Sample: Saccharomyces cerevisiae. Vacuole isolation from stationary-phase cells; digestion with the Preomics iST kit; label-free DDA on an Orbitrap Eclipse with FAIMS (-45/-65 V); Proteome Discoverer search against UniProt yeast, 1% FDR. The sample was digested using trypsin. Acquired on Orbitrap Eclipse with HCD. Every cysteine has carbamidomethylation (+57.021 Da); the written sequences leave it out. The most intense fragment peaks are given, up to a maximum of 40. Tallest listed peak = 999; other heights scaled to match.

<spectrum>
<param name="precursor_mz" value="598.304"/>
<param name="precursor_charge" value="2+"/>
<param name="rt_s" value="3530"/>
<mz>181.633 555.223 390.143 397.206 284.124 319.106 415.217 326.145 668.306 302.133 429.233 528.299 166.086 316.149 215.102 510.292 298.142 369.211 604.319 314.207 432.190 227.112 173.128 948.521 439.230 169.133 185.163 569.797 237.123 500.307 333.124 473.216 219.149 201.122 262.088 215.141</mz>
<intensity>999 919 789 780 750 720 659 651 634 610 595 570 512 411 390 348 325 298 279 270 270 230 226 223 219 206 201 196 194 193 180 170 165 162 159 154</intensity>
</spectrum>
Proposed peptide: LSDIVYPNM[Oxidation]K (strong)
Modifications: oxidation on M9
Elemental formula: C53H86N12O17S
Calculated mass: 1194.5955 Da
Matched intensity: 33%
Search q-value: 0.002
Taxon: Saccharomyces cerevisiae
Residues whose order the peaks leave open: L1-S2, Y6-K10
Marked peaks:
173.128,a2
201.122,b2
298.142,b3-H2O
316.149,b3
326.145,y5-NH3²⁺
415.217,internal SDIV
429.233,b4
500.307,a5
510.292,b5-H2O
528.299,b5
668.306,y5